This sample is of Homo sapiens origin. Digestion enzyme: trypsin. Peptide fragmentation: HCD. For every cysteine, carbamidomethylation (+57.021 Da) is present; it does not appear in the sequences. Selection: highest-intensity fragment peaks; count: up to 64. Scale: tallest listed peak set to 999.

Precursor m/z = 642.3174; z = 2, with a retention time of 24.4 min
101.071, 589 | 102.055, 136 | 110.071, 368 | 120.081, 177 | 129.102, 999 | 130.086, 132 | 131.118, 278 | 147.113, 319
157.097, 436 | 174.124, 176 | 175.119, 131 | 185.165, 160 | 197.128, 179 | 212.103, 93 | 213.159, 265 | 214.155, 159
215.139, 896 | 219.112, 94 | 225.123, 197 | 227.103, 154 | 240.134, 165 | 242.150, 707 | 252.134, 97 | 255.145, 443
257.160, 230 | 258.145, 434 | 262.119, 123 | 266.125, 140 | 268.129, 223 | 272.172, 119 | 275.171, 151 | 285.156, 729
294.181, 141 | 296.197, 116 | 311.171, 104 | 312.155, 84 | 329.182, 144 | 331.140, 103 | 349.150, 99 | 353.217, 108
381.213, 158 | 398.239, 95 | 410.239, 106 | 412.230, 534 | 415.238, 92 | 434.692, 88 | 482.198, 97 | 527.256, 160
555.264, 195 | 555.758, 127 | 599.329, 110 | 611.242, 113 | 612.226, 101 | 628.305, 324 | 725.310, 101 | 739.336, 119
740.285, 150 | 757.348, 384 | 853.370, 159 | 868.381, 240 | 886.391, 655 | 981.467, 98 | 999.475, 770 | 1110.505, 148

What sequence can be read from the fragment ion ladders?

The precursor sits at m/z 642.3174 with charge 2+, so the neutral mass is 1282.620 Da.

y fragments, read from the C-terminus, starting with one water and one proton (19.018):
y1 147.113: +128.095 = K
y2 275.171: +128.058 = Q
y3 412.230: +137.059 = H
y4 527.256: +115.026 = D
y5 628.305: +101.049 = T
y6 757.348: +129.043 = E
y7 886.391: +129.043 = E
y8 999.475: +113.084 = L/I
Beyond the last y ion, up to the whole peptide (MH+): 284.15 = possibly Q + R (order not shown)

Starting from a proton (1.007), the b series reads from the N-terminus:
b 157.097: +156.090 = possibly R, or G + V (order not shown)
b 285.156: +128.059 = Q
b 398.239: +113.083 = L/I

So far the sequence reads <gap 156.090>QLEETDHQK, with masses in place of the unread parts. L stands for leucine or isoleucine, which have the same mass.

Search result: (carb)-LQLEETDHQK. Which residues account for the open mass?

156.090: (carb)-L, 156.090 by calculation
Its calculated mass is 1282.615 Da, and the precursor gives 1282.620.

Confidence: confident, 99%
Explained peaks: immonium Q 101.071, immonium E 102.055, immonium H 110.071, a1 129.102, y1-NH3 130.086, y1 147.113, b1 157.097, int. QL-CO 214.155, int. QL 242.150, a2 257.160, y2-NH3 258.145, int. HQ 266.125, b2-NH3 268.129, y2 275.171, b2 285.156, b3-NH3 381.213, b3 398.239, y3 412.230, y7-H2O²⁺ 434.692, int. TDHQ 482.198, y4 527.256, y9-H2O²⁺ 555.264, y9-NH3²⁺ 555.758, y5 628.305, y6-H2O 739.336, y6 757.348, y7-H2O 868.381, y7 886.391, y8-H2O 981.467, y8 999.475, y9-NH3 1110.505